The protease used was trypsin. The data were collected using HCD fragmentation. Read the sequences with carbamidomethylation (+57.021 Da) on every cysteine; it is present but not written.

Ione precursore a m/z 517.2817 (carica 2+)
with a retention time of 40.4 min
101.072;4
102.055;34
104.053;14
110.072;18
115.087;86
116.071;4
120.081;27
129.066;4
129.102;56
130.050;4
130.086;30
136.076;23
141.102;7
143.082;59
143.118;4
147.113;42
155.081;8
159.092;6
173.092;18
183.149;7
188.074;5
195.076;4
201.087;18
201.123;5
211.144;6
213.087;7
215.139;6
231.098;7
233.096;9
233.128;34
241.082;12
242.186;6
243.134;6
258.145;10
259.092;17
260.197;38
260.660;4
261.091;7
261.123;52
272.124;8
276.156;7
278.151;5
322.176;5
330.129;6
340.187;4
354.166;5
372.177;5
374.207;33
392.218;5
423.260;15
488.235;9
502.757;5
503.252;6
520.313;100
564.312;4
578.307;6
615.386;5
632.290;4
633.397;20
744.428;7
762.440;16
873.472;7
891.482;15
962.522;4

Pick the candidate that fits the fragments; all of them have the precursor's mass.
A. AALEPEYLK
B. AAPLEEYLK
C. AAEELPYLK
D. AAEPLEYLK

Answer: C, AAEELPYLK.

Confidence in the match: very strong, 99%
Annotated peaks:
102.06 immonium E
115.09 a2
129.10 y1-H2O
130.09 y1-NH3
136.08 immonium Y
143.08 b2
147.11 y1
173.09 int. AE-CO
183.15 int. LP-CO
201.09 int. AE
211.14 int. LP
215.14 int. EL-CO
231.10 int. EE-CO
233.13 int. PY-CO
241.08 int. EE-H2O
242.19 y2-H2O
243.13 int. EL
259.09 int. EE
260.20 y2
260.66 y4++
261.12 int. PY
272.12 b3
322.18 int. ELP-H2O
330.13 int. AEE
340.19 int. ELP
354.17 int. EEL-H2O
372.18 int. EEL
374.21 int. LPY
423.26 y3
503.25 int. ELPY
520.31 y4
633.40 y5
744.43 y6-H2O
762.44 y6
873.47 y7-H2O
891.48 y7
962.52 y8